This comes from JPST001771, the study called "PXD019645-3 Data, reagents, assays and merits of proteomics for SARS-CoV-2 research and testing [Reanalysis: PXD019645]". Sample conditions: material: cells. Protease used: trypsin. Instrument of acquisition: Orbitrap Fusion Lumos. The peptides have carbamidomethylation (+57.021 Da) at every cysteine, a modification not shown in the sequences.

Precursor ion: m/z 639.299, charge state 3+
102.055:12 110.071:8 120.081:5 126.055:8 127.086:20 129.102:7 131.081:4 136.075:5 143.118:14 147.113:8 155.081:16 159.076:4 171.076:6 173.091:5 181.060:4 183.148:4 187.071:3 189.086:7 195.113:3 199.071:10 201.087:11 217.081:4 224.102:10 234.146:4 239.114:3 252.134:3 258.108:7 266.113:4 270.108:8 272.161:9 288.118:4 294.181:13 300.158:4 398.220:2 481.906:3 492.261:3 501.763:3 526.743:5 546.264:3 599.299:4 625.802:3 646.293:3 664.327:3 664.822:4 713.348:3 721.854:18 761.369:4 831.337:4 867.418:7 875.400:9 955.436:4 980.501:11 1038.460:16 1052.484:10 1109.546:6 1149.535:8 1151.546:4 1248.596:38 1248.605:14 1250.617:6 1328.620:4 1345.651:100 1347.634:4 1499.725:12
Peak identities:
m/z 102.055: a1
m/z 110.071: Imm-H
m/z 120.081: Imm-F
m/z 127.086: int. GP-CO
m/z 129.102: y1-H2O
m/z 131.081: int. SA-CO
m/z 136.075: Imm-Y
m/z 147.113: y1
m/z 155.081: int. GP
m/z 159.076: int. SA
m/z 173.091: int. AE-CO
m/z 187.071: int. EG
m/z 189.086: a2
m/z 195.113: int. PP
m/z 199.071: b2-H2O
m/z 201.087: int. AE
m/z 217.081: b2
m/z 252.134: int. GPP
m/z 258.108: int. AEG
m/z 270.108: b3-H2O
m/z 288.118: b3
m/z 294.181: y2
m/z 546.264: y4
m/z 664.327: y11-H2O++
m/z 664.822: y11-NH3++
m/z 713.348: y12-NH3++
m/z 721.854: y12++
m/z 875.400: y7
m/z 1038.460: y8
m/z 1151.546: y9
m/z 1248.605: y10
m/z 1328.620: y11-NH3
m/z 1345.651: y11
m/z 1499.725: y13
Hits:
1. ESAEGPPPLYNTNHDFK | 99%
Modified residues: none
Elemental formula: C85H122N22O29
Matched intensity: 64%
Cleavages seen: 12 of 16
Neutral mass: 1914.875 Da